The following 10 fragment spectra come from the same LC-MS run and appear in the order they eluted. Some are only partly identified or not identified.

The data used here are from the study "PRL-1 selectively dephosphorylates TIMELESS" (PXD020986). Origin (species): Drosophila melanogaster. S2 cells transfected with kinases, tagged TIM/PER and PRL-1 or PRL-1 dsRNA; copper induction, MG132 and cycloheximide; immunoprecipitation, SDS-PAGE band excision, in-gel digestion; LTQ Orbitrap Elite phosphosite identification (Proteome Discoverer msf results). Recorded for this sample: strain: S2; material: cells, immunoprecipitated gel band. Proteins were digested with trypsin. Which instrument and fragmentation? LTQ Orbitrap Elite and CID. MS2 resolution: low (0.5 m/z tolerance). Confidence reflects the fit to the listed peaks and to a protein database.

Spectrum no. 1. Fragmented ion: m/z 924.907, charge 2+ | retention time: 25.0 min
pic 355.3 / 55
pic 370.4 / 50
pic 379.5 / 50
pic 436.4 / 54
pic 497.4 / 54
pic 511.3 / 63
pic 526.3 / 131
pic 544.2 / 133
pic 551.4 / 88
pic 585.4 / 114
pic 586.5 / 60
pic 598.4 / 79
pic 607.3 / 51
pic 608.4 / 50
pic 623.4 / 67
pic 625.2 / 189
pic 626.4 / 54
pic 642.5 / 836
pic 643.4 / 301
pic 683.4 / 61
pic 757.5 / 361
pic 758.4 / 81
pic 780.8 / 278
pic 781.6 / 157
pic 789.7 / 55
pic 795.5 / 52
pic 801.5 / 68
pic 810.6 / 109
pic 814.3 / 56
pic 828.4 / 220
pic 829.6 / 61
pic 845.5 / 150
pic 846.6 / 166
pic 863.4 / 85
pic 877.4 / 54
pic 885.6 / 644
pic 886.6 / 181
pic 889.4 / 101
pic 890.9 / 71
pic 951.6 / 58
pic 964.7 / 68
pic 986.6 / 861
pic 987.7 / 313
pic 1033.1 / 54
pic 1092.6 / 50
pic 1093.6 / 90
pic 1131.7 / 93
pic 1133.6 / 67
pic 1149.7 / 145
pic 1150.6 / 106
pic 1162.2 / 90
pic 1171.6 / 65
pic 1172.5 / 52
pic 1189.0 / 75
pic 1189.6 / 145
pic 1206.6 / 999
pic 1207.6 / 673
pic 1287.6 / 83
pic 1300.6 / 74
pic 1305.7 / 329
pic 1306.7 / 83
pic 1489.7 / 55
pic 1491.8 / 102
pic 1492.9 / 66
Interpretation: GD[Carbamidomethyl]QGEVGYTGADGPQGQR
How sure: 50%
Next best: GDQGE[Carbamidomethyl]VGYTGADGPQGQR, probability 15%; [Carbamidomethyl]-GDQGEVGYTGADGPQGQR, probability 5%; another sequence or form, probability 30%
Measured neutral mass: 1847.799 Da
Annotated peaks, assuming the first: y12 1206.6; y10 986.6; y6 642.5; y9 885.6; y7 757.5; y13 1305.7; y10 iso1 987.7; y8 828.4; y9 iso1 886.6; b8-NH3 846.6; b8-H2O 845.5; y11 1149.7; b12-H2O or y12-NH3 1189.6; b5 544.2; b5-H2O 526.3; y5 585.4; y16++ or y8-H2O 810.6; y11 iso1 1150.6; y15 1491.8; y11-H2O 1131.7; b8 863.4; y13 iso1 1306.7; y7 iso1 758.4; b9 964.7; y16-H2O++ 801.5; y15 iso1 1492.9; b7-NH3 683.4; y8 iso1 829.6; b15 1489.7; b11 1092.6

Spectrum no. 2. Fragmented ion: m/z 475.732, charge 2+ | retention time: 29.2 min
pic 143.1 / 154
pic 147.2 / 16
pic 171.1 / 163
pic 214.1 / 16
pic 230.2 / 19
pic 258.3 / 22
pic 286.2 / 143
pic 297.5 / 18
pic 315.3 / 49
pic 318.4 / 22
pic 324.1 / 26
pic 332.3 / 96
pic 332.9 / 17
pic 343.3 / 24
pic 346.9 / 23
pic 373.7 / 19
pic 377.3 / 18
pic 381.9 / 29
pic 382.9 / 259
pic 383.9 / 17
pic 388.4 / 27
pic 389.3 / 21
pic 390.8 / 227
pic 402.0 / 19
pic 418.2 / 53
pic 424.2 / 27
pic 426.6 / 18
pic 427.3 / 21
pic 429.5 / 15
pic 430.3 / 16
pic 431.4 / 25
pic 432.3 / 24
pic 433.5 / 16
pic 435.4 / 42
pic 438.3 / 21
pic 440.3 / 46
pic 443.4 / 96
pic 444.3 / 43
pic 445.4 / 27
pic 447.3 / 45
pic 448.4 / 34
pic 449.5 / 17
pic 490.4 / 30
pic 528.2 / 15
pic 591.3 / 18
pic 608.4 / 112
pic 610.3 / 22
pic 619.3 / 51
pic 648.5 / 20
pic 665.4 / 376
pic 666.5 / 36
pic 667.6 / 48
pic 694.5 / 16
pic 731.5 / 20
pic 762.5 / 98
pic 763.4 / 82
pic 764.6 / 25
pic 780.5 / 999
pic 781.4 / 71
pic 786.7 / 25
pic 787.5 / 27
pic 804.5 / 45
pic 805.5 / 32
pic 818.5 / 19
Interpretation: GLN[Deamidated]GFEGQK
How sure: 99%
Modified residues: deamidation on N3
Theoretical neutral mass: 949.4505 Da
Bonds covered: 7 of 8
Measured neutral mass: 949.449 Da
Annotated peaks: y7 780.5; y6 665.4; y7++ 390.8; b2 171.1; a2 143.1; b3 286.2; y5 608.4; y7-H2O 762.5; y3 332.3; y4-H2O 443.4; y7 iso1 781.4; b6 619.3; b8 804.5; y8++ 447.3; y6 iso1 666.5; b5 490.4; b8-NH3 787.5; b4 343.3; y1 147.2

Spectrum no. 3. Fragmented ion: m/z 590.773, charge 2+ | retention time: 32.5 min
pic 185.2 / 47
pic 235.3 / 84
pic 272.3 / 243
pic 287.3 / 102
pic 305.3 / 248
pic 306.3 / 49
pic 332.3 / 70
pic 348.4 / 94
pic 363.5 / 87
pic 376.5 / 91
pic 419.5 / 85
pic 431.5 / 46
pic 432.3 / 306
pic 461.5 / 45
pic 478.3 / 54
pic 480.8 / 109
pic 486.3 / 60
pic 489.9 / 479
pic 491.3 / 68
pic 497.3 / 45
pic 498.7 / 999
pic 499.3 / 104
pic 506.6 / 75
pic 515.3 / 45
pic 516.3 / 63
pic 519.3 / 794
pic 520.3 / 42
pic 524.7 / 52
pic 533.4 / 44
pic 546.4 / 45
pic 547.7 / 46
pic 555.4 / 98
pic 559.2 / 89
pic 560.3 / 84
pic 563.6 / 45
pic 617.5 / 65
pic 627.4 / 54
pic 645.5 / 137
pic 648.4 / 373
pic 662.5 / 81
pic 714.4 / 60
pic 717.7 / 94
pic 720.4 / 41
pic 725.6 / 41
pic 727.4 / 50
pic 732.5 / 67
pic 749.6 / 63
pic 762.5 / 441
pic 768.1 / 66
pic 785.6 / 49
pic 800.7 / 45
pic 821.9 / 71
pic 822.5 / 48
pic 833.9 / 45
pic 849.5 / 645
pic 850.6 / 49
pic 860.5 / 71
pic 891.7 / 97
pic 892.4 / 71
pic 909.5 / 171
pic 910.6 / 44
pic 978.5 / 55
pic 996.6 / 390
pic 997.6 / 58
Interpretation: ALFSNESC[Carbamidomethyl]PR
How sure: 99%
Modified residues: carbamidomethylation on C8
Theoretical neutral mass: 1179.5343 Da
Bonds covered: 8 of 9
Protein match: La-related protein Larp4B (Larp4B, Q9I7T7)
Residues: 366-375
Measured neutral mass: 1179.531 Da
Annotated peaks: y8++ 498.7; y4 519.3; y7 849.5; y8-H2O++ 489.9; y6 762.5; y8 996.6; y5 648.4; y3 432.3; y2 272.3; b8 909.5; b6-NH3 645.5; y9++ 555.4; b4 419.5; b6 662.5; b8-NH3 892.4; b3 332.3; b7-NH3 732.5; b7 749.6; b5-NH3 516.3; y8 iso1 997.6; y7 iso1 850.6; b2 185.2; b5-H2O 515.3; b5 533.4; b8 iso1 910.6; y4 iso1 520.3

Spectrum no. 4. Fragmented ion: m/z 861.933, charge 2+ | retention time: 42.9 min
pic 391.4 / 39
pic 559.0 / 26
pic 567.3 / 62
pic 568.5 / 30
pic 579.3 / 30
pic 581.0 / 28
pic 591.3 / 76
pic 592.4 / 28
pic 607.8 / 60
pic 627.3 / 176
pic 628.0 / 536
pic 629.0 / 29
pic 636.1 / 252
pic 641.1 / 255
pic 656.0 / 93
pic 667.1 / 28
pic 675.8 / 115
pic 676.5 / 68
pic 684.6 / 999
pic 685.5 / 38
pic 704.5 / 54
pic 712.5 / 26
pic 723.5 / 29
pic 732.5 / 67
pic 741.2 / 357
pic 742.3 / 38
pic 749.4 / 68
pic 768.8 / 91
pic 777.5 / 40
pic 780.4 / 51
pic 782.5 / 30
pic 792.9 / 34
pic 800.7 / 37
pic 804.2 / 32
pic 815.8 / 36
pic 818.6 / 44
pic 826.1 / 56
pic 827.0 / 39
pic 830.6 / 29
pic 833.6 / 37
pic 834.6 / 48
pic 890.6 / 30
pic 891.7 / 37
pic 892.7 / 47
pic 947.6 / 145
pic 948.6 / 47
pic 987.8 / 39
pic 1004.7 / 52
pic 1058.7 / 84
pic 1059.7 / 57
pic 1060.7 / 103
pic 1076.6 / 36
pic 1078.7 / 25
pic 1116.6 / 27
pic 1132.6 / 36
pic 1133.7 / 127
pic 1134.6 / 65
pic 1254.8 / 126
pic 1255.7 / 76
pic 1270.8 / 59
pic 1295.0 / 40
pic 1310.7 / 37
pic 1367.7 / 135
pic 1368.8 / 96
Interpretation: LELPH[Carbamidomethyl]ENELTVSER
How sure: 35%
Next best: LELPHE[Carbamidomethyl]NELTVSER, probability 25%; LELPHENE[Carbamidomethyl]LTVSER, probability 10%; another sequence or form, probability 30%
Measured neutral mass: 1721.851 Da
Annotated peaks, assuming the first: y11++ 684.6; y12++ 741.2; y10++ 636.1; y8 947.6; y11 1367.7; y11 iso1 1368.8; y9-H2O 1058.7; y5 591.3; y10 1270.8; y6 704.5; y8 iso1 948.6; y3 391.4; y7 833.6; y9 1076.6; b9 1132.6; b7 890.6; y5 iso1 592.4

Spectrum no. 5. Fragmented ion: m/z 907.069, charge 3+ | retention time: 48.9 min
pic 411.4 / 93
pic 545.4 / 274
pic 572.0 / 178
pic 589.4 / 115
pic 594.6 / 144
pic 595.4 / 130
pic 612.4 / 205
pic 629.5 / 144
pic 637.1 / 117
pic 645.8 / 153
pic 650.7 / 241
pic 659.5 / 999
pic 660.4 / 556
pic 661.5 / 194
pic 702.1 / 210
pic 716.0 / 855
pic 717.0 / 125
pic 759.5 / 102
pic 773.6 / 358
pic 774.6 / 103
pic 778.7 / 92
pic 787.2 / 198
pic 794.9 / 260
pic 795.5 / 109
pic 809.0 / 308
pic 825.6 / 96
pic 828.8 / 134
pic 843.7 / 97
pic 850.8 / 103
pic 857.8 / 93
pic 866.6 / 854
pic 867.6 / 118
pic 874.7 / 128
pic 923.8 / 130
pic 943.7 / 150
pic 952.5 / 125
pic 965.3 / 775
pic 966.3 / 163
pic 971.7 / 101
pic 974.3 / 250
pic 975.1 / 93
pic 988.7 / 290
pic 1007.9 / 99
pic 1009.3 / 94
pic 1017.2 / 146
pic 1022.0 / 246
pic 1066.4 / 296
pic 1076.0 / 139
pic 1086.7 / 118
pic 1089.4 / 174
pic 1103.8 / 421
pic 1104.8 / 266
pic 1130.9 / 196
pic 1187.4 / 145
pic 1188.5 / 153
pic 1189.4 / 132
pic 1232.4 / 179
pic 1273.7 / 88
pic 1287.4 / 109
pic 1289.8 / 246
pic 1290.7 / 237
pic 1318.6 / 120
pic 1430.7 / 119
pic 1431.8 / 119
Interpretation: [Formyl]-GGNANEDHHEVELWDNTIAQNAEK
How sure: 45%
Next best: another sequence or form, probability 55%
Measured neutral mass: 2718.185 Da
Annotated peaks: b12++ 659.5; b13++ 716.0; b15++ 866.6; b17-H2O++ 965.3; y6 660.4; y10 1103.8; y7 773.6; b14++ 809.0; b19++ or y18-H2O++ 1066.4; y9 988.7; b10++ 545.4; y10 iso1 1104.8; b17++ 974.3; y11 1289.8; y11 iso1 1290.7; y12++ 702.1; y6 iso1 661.5; y21++ 1232.4; b21++ 1187.4; b16++ 923.8; y8 874.7; b13 1430.7; b13 iso1 1431.8; y10-NH3 1086.7; y5 589.4; b23++ 1287.4; y7 iso1 774.6

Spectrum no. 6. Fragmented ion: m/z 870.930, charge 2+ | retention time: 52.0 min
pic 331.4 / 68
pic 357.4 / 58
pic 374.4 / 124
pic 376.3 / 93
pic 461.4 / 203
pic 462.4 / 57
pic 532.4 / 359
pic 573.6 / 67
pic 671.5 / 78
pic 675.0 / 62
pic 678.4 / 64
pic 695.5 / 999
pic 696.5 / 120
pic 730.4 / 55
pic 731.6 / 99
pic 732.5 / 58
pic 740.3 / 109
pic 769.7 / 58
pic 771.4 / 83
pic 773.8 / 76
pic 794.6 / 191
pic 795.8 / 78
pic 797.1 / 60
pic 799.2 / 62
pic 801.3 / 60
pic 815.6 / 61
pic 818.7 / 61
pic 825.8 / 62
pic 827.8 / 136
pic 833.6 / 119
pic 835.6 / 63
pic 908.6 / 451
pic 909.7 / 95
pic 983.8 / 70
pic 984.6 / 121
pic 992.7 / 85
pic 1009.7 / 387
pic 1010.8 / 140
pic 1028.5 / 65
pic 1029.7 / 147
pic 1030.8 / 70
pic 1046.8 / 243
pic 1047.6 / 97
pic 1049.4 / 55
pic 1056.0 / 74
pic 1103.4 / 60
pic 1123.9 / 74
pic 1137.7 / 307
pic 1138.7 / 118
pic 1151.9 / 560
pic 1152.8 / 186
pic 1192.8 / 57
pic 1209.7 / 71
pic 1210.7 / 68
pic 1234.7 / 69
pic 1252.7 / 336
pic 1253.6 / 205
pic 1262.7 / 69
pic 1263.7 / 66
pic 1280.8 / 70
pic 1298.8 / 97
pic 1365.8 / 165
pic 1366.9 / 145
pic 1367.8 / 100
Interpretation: N[Deamidated]FILDQTNVYASAQR
How sure: 95%
Modified residues: deamidation on N1
Theoretical neutral mass: 1739.8479 Da
Bonds covered: 11 of 14
Measured neutral mass: 1739.845 Da
Annotated peaks: y6 695.5; y8 908.6; y9 1009.7; y5 532.4; y11 1252.7; y10 1137.7; y11 iso1 1253.6; y4 461.4; y7 794.6; y12 1365.8; b9-NH3 1029.7; y12 iso1 1366.9; y9 iso1 1010.8; y3 374.4; y6 iso1 696.5; b7 833.6; y10 iso1 1138.7; y13++ 740.3; b12 1367.8; y8 iso1 909.7; b3 376.3; y9-NH3 992.7; y7 iso1 795.8; b10 1209.7; b11 1280.8; b9-NH3 iso1 1030.8; y11-H2O 1234.7; b11-H2O 1262.7; b10 iso1 1210.7; y6-NH3 678.4; b7-H2O 815.6; y3-NH3 357.4; b6 732.5; y4 iso1 462.4; b10-NH3 1192.8

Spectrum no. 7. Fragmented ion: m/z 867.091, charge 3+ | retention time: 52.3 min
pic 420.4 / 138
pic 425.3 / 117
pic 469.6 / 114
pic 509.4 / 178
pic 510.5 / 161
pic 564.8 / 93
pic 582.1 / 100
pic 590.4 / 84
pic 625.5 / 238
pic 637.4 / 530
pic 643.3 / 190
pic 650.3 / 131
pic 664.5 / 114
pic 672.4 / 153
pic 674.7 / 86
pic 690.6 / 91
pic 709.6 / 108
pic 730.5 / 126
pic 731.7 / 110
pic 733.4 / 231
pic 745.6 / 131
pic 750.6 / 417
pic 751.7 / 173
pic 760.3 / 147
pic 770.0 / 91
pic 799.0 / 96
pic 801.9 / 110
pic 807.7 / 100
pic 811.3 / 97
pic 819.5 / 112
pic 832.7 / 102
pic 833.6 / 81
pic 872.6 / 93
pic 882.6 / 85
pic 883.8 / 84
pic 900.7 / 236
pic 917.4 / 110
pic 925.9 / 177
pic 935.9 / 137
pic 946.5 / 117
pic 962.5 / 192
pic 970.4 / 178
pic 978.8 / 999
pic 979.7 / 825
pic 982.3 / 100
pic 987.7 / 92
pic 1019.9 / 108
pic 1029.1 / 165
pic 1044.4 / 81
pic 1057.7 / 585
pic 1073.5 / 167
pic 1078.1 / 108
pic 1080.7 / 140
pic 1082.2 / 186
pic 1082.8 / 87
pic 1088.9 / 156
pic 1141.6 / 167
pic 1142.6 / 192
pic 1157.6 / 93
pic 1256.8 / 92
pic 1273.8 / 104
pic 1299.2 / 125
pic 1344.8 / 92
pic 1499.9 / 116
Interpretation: GVSSGVGVSGISGGN[Deamidated]GANYDILQAQYK
How sure: 20%
Next best: GVSSGVGVSGISGGNGAN[Deamidated]YDILQAQYK, probability 10%; another sequence or form, probability 70%
Measured neutral mass: 2598.251 Da
Annotated peaks, assuming the first: y8 978.8; y5 637.4; y6 750.6; b8-H2O 625.5; b11 900.7; b8 643.3; y4 509.4; b21++ 925.9; y6 iso1 751.7; y9 1141.6; y3-H2O 420.4; y18++ 935.9; b9 730.5; b16 1273.8; b22++ 982.3; b19++ 811.3; b12 987.7; b17 1344.8; b11-H2O 882.6

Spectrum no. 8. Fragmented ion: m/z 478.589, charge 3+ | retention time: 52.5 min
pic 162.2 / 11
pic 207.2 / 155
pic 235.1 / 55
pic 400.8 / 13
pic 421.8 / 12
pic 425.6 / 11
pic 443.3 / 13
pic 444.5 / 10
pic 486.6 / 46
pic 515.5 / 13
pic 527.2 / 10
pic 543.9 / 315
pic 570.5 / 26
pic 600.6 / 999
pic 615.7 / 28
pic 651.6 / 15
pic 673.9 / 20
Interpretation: SFIDFVH[Carbamidomethyl]LKDR
How sure: 15%
Next best: SFIDFVHLKD[Carbamidomethyl]R, probability 15%; SFIDFVHLK[Carbamidomethyl]DR, probability 5%; another sequence or form, probability 65%
Measured neutral mass: 1432.745 Da
Annotated peaks, assuming the first: y9++ 600.6; y8++ 543.9; a2 207.2; b2 235.1; y7++ 486.6; y10++ 673.9

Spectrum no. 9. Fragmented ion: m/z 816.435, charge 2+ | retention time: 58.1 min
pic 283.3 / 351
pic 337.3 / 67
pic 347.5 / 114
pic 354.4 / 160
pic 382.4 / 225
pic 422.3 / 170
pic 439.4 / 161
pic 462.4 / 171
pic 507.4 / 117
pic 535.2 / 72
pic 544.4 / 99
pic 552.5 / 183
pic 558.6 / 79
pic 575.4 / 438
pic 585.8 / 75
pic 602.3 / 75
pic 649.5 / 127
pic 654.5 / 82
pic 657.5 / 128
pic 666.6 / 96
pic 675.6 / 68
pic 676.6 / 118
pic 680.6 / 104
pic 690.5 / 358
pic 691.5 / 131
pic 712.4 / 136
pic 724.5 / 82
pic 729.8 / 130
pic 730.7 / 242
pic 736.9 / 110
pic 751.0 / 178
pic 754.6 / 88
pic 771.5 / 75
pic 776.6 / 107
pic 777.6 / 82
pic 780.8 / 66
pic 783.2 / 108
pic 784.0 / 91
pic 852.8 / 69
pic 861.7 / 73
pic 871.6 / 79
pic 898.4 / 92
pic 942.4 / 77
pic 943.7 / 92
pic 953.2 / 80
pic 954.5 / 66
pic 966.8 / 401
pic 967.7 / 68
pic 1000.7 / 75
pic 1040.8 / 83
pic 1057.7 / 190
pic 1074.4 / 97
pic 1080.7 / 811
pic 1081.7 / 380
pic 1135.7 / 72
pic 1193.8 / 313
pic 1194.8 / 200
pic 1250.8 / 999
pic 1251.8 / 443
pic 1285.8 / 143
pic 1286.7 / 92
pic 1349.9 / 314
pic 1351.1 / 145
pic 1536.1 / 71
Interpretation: PGQVGINYLDLDLSK
How sure: 99%
Modified residues: none
Theoretical neutral mass: 1630.8566 Da
Bonds covered: 9 of 14
Measured neutral mass: 1630.855 Da
Annotated peaks: y11 1250.8; y9 1080.7; y11 iso1 1251.8; y5 575.4; y8 966.8; y9 iso1 1081.7; y6 690.5; b3 283.3; y12 1349.9; y10 1193.8; y13-H2O++ 730.7; b4 382.4; y10 iso1 1194.8; b10 1057.7; b6 552.5; y4 462.4; b5-NH3 422.3; b5 439.4; a4 354.4; y12 iso1 1351.1; b12 1285.8; y6 iso1 691.5; b7-NH3 649.5; y3 347.5; b7 666.6; b12 iso1 1286.7; y5-NH3 558.6; y8 iso1 967.7; y12++ 675.6

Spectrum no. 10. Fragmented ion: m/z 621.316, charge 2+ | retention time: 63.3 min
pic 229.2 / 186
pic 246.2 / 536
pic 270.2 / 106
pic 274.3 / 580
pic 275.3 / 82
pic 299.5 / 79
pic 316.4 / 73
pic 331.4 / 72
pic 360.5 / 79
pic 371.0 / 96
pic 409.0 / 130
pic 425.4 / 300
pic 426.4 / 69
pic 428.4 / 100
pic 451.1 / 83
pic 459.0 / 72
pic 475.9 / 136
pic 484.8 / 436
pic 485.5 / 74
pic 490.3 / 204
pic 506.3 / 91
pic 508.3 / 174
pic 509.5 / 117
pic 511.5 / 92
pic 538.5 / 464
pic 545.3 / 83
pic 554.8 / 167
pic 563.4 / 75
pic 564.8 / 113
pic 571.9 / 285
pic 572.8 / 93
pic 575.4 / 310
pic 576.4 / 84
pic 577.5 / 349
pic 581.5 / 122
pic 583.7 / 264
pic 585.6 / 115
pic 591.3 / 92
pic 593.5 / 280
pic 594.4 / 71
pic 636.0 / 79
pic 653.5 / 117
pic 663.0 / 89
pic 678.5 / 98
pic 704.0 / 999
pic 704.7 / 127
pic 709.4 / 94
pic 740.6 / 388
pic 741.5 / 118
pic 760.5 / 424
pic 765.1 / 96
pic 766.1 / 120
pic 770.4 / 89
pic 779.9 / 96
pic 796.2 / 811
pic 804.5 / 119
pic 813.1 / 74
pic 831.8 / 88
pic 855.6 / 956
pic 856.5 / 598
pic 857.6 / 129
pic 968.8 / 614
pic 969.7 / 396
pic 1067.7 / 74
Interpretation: SWLDSDLHLR
How sure: 99%
Modified residues: none
Theoretical neutral mass: 1240.6200 Da
Bonds covered: 7 of 9
Measured neutral mass: 1240.617 Da
Annotated peaks: y7 855.6; y8 968.8; y7 iso1 856.5; b2 274.3; a2 246.2; y4 538.5; y8++ 484.8; y8 iso1 969.7; y6 740.6; y3 425.4; y6 iso1 741.5; y5 653.5; y7++ 428.4; y6++ 371.0; b9 1067.7; y3 iso1 426.4